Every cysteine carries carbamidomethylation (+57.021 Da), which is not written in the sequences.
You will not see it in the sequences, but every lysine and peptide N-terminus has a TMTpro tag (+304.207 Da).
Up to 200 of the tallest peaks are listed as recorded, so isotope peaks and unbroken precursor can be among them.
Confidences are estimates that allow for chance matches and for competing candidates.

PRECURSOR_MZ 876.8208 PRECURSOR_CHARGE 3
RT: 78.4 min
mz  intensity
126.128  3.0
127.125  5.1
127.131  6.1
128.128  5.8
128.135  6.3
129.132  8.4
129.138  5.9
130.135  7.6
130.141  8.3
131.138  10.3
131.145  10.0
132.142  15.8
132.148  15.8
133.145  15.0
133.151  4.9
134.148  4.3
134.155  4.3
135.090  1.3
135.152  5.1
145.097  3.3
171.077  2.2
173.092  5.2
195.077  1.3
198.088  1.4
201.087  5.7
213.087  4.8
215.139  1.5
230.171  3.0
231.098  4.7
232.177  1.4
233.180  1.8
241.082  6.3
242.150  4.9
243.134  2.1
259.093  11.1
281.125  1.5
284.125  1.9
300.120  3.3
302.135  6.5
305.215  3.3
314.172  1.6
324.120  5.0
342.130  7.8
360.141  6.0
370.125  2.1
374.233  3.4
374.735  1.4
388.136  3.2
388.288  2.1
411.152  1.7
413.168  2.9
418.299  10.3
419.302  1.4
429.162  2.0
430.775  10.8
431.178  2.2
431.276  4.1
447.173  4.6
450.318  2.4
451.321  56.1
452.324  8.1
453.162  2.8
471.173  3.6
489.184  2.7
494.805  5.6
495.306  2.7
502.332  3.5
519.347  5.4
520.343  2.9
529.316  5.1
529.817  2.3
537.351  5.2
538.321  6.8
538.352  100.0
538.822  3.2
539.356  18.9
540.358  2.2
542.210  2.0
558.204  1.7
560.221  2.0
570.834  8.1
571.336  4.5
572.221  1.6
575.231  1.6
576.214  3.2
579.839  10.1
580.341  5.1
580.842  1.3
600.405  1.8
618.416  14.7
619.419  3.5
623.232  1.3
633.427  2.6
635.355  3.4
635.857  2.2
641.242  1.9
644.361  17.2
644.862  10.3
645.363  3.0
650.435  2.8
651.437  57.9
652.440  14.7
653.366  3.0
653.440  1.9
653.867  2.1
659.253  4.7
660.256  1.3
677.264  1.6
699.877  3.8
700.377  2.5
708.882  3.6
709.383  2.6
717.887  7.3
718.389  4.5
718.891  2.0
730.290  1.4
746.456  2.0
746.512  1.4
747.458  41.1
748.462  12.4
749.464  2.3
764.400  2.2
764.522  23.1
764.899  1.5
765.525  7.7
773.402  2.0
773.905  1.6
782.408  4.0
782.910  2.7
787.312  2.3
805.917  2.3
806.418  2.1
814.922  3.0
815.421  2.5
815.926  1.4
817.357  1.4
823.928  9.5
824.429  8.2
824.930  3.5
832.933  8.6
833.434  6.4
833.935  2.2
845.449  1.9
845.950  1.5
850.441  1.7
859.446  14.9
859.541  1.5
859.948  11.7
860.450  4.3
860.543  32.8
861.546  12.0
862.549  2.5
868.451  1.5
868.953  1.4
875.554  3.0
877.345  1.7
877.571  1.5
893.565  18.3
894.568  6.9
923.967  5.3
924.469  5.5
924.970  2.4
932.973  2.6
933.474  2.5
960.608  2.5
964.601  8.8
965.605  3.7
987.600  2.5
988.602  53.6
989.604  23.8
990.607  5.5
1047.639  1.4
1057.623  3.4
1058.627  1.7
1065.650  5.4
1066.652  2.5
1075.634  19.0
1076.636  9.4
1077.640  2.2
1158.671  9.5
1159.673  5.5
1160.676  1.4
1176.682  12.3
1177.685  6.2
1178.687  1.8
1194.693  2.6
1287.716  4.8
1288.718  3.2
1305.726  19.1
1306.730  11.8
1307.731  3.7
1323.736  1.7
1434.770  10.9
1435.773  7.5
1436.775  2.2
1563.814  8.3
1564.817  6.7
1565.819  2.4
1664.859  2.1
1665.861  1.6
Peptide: ITVELQSTEEETAELLSK (0.99)
Mods: only the fixed ones; Molecular formula: C102[13C]14H196N22[15N]4O41; Calculated monoisotopic mass: 2627.4402 Da; Precursor error: +0.1 ppm; From protein: Inositol polyphosphate 1-phosphatase (Inpp1, P49442); Order not shown by the fragments: none
Marked peaks:
126.128: reporter ion
127.125: reporter ion
127.131: reporter ion
128.128: reporter ion
128.135: reporter ion
129.132: reporter ion
129.138: reporter ion
130.135: reporter ion
130.141: reporter ion
131.138: reporter ion
131.145: reporter ion
132.142: reporter ion
132.148: reporter ion
133.145: reporter ion
133.151: reporter ion
134.148: reporter ion
134.155: reporter ion
135.152: reporter ion
145.097: TA-28 internal
173.092: TA internal
201.087: AE internal
213.087: TE-18 internal
215.139: EL-28 internal
231.098: TE internal
241.082: EE-18 internal
242.150: LQ internal
243.134: EL internal
259.093: EE internal
284.125: ETA-18 internal
302.135: ETA internal
305.215: intact tag
314.172: AEL internal
342.130: TEE-18 internal
360.141: TEE internal
370.125: EEE-18 internal
388.136: EEE internal
418.299: b1
419.302: b1 isotope
431.178: EETA internal
447.173: STEE internal
451.321: y1
452.324: y1 isotope
489.184: TEEE internal
519.347: b2
520.343: y2-18
538.352: y2
539.356: y2 isotope
540.358: y2 2nd isotope
600.405: b3-18
618.416: b3
619.419: b3 isotope
633.427: y3-18
651.437: y3
652.440: y3 isotope
653.366: y9-18(2+)
653.440: y3 2nd isotope
653.867: y9-18(2+) isotope
717.887: y10-18(2+)
718.389: y10-18(2+) isotope
718.891: y10-18(2+) 2nd isotope
746.512: y4-18
747.458: b4
748.462: b4 isotope
749.464: b4 2nd isotope
764.522: y4
765.525: y4 isotope
860.543: b5
861.546: b5 isotope
862.549: b5 2nd isotope
893.565: y5
894.568: y5 isotope
960.608: a6
964.601: y6
965.605: y6 isotope
988.602: b6
989.604: b6 isotope
990.607: b6 2nd isotope
1047.639: y7-18
1057.623: b7-18
1058.627: b7-18 isotope
1065.650: y7
1066.652: y7 isotope
1075.634: b7
1076.636: b7 isotope
1077.640: b7 2nd isotope
1158.671: b8-18
1159.673: b8-18 isotope
1160.676: b8-18 2nd isotope
1176.682: b8
1177.685: b8 isotope
1178.687: b8 2nd isotope
1194.693: y8
1287.716: b9-18
1288.718: b9-18 isotope
1305.726: b9
1306.730: b9 isotope
1307.731: b9 2nd isotope
1323.736: y9
1434.770: b10
1435.773: b10 isotope
1436.775: b10 2nd isotope
1563.814: b11
1564.817: b11 isotope
1565.819: b11 2nd isotope
1664.859: b12
1665.861: b12 isotope

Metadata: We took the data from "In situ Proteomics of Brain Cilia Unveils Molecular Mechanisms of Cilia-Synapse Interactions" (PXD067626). The sample was obtained from Mus musculus. Sample details: extract: streptavidin-enriched biotinylated proteins. Cleavage enzyme: trypsin. Fragmentation used: HCD.